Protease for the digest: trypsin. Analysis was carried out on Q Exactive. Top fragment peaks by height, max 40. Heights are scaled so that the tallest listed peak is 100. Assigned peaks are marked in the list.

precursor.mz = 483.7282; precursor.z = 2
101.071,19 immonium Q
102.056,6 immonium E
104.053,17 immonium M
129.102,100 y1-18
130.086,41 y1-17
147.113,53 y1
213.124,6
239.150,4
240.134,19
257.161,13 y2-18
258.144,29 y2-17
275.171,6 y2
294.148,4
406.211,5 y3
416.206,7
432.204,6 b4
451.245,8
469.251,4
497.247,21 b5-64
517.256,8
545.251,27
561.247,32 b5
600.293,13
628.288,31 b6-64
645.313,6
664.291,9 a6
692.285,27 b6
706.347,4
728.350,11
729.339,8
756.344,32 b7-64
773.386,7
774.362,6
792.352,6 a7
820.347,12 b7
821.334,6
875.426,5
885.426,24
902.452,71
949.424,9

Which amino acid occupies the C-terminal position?
Lysine, K.

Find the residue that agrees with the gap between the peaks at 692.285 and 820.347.
Gap of 128.062 observed, consistent with residue mass 128.059 for glutamine (Q).

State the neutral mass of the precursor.
965.442 Da, i.e. (m/z − 1.00728) × 2.

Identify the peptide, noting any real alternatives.
RGM[+15.9949]AEMQK (very likely, 95%)

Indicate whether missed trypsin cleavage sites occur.
1: after R1.